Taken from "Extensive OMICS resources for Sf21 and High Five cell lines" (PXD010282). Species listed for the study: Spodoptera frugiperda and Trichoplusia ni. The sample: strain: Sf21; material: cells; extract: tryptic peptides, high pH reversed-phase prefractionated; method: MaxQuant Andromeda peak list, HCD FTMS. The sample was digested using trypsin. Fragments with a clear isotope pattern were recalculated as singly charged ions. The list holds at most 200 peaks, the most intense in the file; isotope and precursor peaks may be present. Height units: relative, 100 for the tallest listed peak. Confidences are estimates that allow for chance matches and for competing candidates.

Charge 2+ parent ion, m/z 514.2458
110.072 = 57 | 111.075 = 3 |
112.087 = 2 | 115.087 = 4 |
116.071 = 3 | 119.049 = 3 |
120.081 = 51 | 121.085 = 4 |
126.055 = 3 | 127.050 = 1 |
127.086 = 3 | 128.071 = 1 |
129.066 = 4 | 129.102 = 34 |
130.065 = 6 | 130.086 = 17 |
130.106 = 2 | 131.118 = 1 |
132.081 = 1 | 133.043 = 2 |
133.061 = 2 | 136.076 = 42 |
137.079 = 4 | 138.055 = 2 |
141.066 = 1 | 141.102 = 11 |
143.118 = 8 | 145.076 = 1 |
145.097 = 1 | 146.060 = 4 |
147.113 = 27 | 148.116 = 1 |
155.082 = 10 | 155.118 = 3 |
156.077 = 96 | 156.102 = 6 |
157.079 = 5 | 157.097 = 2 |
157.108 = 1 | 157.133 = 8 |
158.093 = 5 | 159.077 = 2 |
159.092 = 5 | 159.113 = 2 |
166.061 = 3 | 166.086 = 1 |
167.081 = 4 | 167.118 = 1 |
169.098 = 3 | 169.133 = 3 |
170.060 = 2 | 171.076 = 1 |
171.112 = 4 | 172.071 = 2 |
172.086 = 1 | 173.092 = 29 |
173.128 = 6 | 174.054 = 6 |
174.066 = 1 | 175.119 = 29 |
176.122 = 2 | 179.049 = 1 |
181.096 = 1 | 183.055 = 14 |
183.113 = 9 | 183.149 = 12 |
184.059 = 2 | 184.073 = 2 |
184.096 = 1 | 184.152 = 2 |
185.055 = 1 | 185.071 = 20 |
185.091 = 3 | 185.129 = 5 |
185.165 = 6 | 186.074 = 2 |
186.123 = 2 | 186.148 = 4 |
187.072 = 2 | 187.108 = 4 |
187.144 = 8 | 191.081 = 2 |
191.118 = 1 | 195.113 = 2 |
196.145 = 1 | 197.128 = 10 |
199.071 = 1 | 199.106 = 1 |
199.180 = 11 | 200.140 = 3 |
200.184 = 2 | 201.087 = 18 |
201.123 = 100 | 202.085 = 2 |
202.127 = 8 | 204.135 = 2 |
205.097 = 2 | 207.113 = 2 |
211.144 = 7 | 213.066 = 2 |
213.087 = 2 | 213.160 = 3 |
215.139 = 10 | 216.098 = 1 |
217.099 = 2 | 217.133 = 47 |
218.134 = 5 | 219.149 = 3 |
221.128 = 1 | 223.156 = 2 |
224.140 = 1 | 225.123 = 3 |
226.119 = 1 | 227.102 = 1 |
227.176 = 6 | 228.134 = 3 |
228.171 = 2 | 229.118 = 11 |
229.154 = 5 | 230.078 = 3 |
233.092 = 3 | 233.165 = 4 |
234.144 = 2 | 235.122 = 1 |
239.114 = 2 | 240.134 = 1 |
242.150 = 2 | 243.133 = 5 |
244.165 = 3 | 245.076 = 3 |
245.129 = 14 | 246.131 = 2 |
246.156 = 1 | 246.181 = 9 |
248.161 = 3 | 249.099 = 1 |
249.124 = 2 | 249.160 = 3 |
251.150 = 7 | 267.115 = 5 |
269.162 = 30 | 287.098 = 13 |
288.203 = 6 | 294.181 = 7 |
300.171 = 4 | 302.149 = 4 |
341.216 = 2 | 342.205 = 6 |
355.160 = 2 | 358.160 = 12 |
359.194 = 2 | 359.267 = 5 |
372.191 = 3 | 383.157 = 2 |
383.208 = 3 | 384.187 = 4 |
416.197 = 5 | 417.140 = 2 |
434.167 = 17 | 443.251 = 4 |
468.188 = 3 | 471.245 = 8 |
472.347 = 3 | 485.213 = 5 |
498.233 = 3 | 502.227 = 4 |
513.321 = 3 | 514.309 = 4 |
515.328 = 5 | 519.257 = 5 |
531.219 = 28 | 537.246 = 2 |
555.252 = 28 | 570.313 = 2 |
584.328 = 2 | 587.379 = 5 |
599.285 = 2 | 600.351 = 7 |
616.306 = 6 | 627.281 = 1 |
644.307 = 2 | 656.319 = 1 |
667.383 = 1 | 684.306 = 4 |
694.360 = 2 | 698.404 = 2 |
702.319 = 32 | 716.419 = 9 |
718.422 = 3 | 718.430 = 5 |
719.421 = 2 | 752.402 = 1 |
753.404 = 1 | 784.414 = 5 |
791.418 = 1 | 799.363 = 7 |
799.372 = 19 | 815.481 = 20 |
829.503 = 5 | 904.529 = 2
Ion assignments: [(110.072, "H immonium"), (111.075, "H immonium 13C"), (120.081, "F immonium"), (121.085, "F immonium 13C"), (156.077, "y1"), (157.079, "y1 13C"), (201.123, "a2"), (202.127, "a2 13C"), (229.118, "b2"), (251.150, "y2-H2O"), (269.162, "y2"), (287.098, "GND internal"), (302.149, "PFG internal"), (384.187, "y3"), (434.167, "FGND internal"), (498.233, "y4"), (531.219, "PFGND internal"), (537.246, "y5-H2O"), (555.252, "y5"), (616.306, "a6"), (627.281, "b6-NH3"), (644.307, "b6"), (684.306, "y6-H2O"), (702.319, "y6"), (799.372, "y7")]
Proposed sequence: DIPFGNDIH, very strong, 99%
Modifications: none | Calculated monoisotopic mass: 1026.4771 Da | Mass error: -0.0 ppm | Intensity explained: 38% | Bonds covered: 7 of 8 | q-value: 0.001 | Precursor neutral mass: 1026.477 Da | Termini: one end was not made by the enzyme